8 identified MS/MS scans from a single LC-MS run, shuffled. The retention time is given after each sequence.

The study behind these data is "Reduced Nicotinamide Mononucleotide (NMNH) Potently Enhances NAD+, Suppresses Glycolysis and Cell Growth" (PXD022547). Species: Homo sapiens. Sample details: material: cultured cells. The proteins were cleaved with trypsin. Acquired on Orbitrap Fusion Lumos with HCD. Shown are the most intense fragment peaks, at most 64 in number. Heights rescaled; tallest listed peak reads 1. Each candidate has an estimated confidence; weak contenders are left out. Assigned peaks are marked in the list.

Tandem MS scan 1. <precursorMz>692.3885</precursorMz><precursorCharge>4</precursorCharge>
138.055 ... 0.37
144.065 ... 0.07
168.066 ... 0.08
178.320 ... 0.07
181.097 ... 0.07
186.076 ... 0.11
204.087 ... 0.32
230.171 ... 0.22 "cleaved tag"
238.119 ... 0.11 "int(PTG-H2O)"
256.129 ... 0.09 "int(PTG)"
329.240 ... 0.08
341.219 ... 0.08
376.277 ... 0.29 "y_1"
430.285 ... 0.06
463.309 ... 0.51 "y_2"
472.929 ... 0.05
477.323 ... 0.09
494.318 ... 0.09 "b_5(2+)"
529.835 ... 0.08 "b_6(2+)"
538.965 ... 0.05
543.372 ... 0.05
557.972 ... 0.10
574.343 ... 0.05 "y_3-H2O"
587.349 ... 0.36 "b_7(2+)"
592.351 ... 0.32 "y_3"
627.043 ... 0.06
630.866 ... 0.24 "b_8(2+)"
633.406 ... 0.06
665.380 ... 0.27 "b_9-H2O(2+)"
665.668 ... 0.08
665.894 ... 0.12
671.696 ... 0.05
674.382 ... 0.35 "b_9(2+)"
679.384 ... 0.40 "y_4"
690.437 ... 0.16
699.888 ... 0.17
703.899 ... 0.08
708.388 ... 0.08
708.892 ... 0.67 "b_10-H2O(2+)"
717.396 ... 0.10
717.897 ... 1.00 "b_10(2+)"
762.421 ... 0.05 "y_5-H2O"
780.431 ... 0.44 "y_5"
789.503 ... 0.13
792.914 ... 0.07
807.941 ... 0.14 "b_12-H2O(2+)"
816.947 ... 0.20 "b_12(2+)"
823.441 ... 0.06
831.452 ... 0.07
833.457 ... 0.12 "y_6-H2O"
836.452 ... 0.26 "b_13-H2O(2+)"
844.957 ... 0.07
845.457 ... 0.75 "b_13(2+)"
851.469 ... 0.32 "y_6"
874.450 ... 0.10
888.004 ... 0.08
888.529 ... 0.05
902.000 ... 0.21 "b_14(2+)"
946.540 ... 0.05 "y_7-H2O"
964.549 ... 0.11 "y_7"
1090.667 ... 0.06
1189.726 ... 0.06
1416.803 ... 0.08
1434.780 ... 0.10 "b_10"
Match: [TMT6plex]-K[TMT6plex]VTAEADSSSPTGILATSESK[TMT6plex]
Estimated confidence: 99%
Eluted at 52.3 min

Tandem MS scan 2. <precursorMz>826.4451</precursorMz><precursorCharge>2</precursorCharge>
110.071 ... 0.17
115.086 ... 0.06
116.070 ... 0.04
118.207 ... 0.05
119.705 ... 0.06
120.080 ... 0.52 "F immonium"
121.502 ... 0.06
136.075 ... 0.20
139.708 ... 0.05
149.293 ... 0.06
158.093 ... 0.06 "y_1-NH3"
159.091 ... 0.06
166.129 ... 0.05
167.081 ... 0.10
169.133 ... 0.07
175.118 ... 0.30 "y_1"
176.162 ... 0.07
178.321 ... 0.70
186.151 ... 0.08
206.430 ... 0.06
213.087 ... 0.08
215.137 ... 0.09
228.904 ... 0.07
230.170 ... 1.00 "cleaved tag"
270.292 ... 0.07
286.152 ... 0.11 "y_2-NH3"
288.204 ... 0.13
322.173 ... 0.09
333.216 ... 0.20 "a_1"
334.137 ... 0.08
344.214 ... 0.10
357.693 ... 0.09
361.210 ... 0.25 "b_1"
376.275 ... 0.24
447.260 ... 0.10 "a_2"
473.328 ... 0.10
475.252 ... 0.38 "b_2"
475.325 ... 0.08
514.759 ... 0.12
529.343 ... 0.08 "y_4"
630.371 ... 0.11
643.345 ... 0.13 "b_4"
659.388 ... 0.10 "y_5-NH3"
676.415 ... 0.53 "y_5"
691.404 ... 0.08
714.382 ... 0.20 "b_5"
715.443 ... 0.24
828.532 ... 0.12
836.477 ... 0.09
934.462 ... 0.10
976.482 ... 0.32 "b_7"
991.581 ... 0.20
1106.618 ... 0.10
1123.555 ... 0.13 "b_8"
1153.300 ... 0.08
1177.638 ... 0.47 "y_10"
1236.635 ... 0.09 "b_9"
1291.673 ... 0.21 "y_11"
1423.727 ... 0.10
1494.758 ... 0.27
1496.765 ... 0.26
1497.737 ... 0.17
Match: [TMT6plex]-MNPAAFDFLLQR
Estimated confidence: 99%
Eluted at 89.6 min

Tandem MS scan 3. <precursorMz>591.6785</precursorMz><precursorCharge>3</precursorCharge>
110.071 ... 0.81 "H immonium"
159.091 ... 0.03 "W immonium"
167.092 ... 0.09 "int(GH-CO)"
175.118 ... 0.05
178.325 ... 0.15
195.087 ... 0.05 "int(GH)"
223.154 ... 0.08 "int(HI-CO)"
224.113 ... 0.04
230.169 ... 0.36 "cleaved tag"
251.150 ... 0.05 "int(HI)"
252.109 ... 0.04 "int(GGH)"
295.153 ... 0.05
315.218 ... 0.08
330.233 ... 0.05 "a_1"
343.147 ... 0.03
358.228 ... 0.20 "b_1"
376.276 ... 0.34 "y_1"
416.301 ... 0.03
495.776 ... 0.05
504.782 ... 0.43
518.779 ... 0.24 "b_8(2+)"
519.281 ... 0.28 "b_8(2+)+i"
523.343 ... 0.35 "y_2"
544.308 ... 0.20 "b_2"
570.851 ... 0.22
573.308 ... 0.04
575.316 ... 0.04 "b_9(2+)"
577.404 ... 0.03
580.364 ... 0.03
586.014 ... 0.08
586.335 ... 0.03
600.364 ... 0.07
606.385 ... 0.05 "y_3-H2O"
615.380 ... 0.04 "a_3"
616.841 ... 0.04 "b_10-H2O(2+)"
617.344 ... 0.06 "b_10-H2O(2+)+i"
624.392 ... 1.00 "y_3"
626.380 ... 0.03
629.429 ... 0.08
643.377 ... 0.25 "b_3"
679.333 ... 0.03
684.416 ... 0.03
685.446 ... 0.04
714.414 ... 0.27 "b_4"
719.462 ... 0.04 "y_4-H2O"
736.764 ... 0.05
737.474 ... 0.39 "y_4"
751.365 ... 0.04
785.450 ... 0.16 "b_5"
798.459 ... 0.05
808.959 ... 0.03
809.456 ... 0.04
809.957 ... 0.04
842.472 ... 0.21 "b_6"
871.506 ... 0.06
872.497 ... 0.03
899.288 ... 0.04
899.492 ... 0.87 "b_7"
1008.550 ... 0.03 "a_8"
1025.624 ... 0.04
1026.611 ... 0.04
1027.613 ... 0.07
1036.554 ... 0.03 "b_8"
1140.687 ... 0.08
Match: [TMT6plex]-QWVAAGGHITFK[TMT6plex]
Estimated confidence: 99%
Eluted at 53.5 min

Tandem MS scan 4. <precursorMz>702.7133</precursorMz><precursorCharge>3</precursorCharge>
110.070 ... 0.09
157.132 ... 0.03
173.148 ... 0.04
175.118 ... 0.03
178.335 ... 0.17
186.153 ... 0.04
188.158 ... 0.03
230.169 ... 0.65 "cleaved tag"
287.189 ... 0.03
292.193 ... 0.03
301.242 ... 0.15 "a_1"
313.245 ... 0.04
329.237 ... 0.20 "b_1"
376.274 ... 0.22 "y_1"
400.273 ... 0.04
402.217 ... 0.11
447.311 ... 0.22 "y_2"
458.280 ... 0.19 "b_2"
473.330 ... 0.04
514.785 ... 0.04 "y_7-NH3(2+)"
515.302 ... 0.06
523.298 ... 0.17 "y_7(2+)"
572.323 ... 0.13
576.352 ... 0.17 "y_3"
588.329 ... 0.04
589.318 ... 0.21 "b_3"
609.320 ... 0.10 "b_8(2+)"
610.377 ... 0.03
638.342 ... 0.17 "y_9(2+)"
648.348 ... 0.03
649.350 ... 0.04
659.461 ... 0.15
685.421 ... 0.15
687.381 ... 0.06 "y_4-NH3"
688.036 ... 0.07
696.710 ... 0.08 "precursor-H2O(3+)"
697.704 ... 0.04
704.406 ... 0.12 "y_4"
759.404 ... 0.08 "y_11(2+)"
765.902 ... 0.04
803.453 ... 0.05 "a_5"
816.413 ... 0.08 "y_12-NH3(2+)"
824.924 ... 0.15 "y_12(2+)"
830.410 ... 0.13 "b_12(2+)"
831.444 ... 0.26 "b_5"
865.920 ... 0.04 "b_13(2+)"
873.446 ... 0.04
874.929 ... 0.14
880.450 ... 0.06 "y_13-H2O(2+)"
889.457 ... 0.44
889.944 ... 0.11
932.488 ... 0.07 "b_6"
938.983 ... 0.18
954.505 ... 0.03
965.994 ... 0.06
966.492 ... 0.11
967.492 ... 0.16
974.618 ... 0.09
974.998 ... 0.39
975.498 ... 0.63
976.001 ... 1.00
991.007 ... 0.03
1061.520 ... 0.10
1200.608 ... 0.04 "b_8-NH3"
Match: [TMT6plex]-VEMLETERGQQEAK[TMT6plex]
Estimated confidence: 99%
Eluted at 40.7 min

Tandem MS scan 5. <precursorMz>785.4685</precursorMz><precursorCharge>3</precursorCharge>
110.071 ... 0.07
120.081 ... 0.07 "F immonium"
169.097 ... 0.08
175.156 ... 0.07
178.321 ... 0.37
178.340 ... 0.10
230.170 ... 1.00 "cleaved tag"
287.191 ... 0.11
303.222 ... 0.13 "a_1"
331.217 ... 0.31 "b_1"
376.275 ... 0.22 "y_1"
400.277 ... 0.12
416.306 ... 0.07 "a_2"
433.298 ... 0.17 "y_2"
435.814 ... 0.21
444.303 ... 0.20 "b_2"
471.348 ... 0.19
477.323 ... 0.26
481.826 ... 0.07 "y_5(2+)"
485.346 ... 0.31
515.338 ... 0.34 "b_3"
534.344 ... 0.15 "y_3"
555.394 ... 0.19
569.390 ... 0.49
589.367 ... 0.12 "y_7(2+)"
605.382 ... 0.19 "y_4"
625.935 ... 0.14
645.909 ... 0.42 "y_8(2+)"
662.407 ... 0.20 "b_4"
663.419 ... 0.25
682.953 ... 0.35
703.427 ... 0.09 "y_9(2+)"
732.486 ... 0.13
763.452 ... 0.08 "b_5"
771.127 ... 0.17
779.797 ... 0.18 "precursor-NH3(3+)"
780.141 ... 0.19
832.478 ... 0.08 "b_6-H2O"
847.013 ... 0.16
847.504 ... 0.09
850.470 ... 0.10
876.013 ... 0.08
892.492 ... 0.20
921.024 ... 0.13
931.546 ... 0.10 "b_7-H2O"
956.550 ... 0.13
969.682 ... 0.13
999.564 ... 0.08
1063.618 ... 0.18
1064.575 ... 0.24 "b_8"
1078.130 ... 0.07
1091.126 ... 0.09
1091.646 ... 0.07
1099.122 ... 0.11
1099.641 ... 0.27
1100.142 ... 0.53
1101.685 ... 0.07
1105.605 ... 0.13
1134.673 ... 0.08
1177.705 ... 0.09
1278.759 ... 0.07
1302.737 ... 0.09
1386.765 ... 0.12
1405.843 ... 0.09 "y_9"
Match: [TMT6plex]-TLAFTSVDLTNK[TMT6plex]ATGK[TMT6plex]
Estimated confidence: 99%
Eluted at 67.0 min

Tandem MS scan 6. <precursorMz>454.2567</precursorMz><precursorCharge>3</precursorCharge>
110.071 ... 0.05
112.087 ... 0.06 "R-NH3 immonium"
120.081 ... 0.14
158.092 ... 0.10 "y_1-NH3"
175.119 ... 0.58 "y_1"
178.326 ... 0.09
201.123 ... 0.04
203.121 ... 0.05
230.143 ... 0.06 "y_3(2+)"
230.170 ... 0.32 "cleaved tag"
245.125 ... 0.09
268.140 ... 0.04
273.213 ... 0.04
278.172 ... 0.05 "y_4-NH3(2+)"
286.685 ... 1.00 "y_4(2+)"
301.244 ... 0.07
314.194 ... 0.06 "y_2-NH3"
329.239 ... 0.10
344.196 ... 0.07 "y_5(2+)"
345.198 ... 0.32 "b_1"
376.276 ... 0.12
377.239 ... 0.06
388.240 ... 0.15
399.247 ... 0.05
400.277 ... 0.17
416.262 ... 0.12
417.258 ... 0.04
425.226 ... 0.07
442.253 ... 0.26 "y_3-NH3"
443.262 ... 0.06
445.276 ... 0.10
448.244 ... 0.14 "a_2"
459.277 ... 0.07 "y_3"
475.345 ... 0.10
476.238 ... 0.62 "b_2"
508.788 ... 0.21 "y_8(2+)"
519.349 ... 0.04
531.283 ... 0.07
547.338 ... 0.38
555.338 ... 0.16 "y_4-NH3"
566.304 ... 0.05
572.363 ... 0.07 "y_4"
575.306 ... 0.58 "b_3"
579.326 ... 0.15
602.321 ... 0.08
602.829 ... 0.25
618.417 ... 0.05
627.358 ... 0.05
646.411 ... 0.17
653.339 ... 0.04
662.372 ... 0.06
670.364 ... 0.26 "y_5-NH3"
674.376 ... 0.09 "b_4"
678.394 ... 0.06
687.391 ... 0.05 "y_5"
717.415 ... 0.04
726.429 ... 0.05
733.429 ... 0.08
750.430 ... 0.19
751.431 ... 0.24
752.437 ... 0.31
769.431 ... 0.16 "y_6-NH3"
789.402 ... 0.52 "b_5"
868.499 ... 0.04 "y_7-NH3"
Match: [TMT6plex]-DMVVDIQRR
Estimated confidence: 99%
Eluted at 35.0 min

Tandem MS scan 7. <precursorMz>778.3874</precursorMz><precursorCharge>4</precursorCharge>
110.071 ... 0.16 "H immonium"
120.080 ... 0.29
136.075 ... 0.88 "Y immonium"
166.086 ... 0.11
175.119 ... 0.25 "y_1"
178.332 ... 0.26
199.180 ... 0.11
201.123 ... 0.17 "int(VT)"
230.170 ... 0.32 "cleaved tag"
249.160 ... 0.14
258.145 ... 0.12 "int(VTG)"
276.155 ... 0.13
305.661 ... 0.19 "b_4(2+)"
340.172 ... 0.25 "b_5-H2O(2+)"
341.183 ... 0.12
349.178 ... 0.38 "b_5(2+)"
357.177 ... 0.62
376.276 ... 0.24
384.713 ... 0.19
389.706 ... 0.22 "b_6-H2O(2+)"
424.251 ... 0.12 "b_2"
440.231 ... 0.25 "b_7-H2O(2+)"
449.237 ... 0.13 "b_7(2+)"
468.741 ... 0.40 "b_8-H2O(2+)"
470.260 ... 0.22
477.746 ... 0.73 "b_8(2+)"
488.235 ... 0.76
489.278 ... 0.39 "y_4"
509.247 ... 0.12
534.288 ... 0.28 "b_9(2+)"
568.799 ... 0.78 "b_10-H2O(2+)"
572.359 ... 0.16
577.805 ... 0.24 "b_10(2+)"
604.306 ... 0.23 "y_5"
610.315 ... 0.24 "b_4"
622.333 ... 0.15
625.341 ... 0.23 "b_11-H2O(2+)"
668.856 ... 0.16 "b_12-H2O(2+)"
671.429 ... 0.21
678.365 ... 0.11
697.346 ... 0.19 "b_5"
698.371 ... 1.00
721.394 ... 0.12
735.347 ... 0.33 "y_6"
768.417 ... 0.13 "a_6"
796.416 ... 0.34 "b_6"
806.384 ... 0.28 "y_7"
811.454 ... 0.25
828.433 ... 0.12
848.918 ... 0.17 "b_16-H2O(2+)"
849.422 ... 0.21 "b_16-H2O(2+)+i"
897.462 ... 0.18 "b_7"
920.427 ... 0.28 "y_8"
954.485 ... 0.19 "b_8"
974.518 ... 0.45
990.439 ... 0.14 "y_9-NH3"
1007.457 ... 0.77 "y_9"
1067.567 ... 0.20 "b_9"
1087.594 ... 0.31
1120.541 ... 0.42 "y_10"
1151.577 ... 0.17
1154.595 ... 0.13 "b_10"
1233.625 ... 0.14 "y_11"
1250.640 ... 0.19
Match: [TMT6plex]-GHADSVTGLSLSSEGSYLLSNAMDNTVR
Estimated confidence: 99%
Eluted at 80.9 min

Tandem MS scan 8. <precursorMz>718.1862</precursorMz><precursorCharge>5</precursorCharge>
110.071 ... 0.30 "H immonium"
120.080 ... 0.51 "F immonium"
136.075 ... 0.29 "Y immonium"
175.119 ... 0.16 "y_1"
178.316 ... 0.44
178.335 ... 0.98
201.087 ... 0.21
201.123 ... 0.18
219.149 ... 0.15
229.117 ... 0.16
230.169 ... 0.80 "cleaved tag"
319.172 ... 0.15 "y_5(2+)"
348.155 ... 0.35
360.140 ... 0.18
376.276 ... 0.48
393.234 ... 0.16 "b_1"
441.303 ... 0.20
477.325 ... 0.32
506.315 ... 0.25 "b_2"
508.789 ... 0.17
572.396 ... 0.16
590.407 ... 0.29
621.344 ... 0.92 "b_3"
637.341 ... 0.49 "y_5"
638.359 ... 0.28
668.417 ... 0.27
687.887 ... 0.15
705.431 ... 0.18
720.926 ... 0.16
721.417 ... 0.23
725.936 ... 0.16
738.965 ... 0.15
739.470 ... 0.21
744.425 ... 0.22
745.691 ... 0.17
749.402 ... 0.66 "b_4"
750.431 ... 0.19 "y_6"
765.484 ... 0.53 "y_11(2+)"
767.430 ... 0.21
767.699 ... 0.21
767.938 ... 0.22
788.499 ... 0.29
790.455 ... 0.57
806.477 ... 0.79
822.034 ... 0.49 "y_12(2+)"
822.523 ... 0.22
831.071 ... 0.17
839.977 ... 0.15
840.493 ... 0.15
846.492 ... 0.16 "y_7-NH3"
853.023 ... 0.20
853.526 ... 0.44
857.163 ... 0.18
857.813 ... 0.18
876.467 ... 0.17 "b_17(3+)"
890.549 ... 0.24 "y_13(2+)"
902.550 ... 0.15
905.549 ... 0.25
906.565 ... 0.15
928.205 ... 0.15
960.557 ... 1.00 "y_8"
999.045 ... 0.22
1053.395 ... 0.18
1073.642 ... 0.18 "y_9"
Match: [TMT6plex]-YLDQM[Oxidation]EDLYEDFHIVK[TMT6plex]LPLLPHEVR
Estimated confidence: 99%
Eluted at 85.6 min